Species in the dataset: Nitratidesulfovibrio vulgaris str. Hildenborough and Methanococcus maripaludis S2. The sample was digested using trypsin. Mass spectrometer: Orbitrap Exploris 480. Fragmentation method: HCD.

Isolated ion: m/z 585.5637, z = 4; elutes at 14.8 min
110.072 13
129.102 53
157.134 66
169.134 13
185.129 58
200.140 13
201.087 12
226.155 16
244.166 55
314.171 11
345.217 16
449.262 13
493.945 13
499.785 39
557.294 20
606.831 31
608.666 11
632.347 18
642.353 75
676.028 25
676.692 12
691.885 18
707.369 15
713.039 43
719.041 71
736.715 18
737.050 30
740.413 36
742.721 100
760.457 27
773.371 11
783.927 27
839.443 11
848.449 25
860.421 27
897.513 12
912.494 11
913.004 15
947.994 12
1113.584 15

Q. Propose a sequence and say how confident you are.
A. IAEMAKESPVAVDTHSTVKTPK (prob. 0.99)

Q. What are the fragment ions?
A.
* 244.166 = y2
* 345.217 = y3
* 760.457 = y7
* 897.513 = y8
* 449.262 = y8(2+)
* 499.785 = y9(2+)
* 1113.584 = y10
* 557.294 = y10(2+)
* 606.831 = y11(2+)
* 642.353 = y12(2+)
* 691.885 = y13(2+)
* 740.413 = y14(2+)
* 493.945 = y14(3+)
* 783.927 = y15(2+)
* 848.449 = y16(2+)
* 912.494 = y17(2+)
* 608.666 = y17(3+)
* 632.347 = y18(3+)
* 676.028 = y19(3+)
* 719.041 = y20(3+)
* 742.721 = y21(3+)
* 185.129 = b2
* 314.171 = b3
* 860.421 = b8
* 129.102 = y1-18
* 226.155 = y2-18
* 839.443 = y16-18(2+)
* 157.134 = a2
* 200.140 = internal AK
* 201.087 = internal AE
* 110.072 = imm. H
* 913.004 = y17(2+) M+1

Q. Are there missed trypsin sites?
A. 2, C-terminal to K6 and K19.

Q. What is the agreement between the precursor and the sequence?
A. A theoretical m/z of 585.5623 puts the error at +2.3 ppm.

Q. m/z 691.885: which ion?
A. What appears at m/z 691.885 is y13(2+), namely the last 13 residues (VAVDTHSTVKTPK), charge 2+.